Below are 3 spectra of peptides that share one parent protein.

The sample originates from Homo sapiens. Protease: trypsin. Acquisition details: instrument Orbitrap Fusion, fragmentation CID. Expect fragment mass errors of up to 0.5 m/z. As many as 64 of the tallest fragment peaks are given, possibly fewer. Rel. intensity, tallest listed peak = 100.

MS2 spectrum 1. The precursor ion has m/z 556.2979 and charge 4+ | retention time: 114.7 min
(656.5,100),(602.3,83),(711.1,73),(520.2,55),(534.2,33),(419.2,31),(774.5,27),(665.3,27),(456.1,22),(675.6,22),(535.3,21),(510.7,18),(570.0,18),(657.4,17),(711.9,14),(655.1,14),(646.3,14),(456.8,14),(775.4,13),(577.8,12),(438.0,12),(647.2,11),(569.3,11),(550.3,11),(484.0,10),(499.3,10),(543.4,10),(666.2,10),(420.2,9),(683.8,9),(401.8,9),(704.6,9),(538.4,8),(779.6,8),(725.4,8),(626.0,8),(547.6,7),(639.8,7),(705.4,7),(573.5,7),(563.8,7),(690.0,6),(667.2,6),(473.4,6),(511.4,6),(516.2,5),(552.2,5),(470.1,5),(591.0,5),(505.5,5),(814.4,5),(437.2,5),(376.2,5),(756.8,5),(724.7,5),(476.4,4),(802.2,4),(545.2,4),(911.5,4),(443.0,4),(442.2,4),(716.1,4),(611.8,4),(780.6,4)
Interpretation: (tmt)-GIVFQHPEIVAHMDLMR (very strong, 99%)
Peaks accounted for: {"y3": 419.2, "y4": 534.2, "y5": 665.3, "y6++": 401.8, "y9++": 543.4, "y11++": 656.5, "b3": 499.3, "b5": 774.5, "b6": 911.5, "b6++": 456.1, "b8++": 569.3, "b10++": 675.6, "b11++": 711.1, "b12++": 779.6, "b12+++": 520.2, "b14+++": 602.3, "y16+++ or b4": 646.3, "y3 isotope": 420.2, "y5 isotope": 666.2, "b5 isotope": 775.4}

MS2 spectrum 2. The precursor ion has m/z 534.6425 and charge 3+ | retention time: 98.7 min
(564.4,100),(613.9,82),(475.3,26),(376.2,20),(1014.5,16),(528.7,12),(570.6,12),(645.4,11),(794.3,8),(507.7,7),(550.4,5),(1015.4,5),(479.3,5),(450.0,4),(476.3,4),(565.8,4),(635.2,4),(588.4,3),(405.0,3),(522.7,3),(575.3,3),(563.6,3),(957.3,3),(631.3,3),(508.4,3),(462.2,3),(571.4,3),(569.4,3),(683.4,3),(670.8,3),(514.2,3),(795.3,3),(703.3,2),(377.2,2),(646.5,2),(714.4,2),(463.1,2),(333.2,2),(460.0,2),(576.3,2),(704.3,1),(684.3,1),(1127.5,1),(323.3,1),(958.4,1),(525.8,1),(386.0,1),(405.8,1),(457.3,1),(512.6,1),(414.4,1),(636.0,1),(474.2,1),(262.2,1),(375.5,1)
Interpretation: (tmt)-C(cam)ALGYYGIVK(tmt) (very strong, 99%)
Peaks accounted for: {"y1": 376.2, "y2": 475.3, "y3": 588.4, "y4": 645.4, "y5++": 405.0, "b4": 631.3, "b5": 794.3, "b6": 957.3, "b6++": 479.3, "b7": 1014.5, "b7++": 507.7, "b8": 1127.5, "b8++": 564.4, "b9++": 613.9, "p-H2O+++": 528.7, "y1 isotope": 377.2, "y2 isotope": 476.3, "y4 isotope": 646.5, "b5 isotope": 795.3, "b6 isotope": 958.4, "b7 isotope": 1015.4}

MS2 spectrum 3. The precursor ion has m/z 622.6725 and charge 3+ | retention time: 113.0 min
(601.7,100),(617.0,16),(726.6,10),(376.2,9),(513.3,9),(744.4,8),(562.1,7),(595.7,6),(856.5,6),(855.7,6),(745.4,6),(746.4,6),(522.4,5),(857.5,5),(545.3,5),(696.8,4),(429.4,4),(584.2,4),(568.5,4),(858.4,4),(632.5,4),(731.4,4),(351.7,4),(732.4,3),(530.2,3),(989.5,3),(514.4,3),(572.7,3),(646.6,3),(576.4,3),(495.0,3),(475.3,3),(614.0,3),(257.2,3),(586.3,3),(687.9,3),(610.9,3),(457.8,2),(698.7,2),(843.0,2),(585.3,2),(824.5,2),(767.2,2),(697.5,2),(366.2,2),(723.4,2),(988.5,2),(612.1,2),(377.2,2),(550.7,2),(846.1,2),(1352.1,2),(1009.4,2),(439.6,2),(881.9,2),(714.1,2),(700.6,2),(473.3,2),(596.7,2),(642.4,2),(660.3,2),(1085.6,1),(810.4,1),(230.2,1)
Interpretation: (tmt)-TLNADLMM(ox)FAHK(tmt) (strong, 95%)
Peaks accounted for: {"y1": 376.2, "y2": 513.3, "y2++": 257.2, "y3": 584.2, "y4": 731.4, "y4++": 366.2, "b5": 744.4, "b6++": 429.4, "b7": 988.5, "b7++": 495.0, "b5-H2O": 726.6, "a3": 530.2, "p-H2O+++": 617.0, "y1 isotope": 377.2, "y2 isotope": 514.4}

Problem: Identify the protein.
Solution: Laminin subunit alpha-2 (LAMA2, P24043).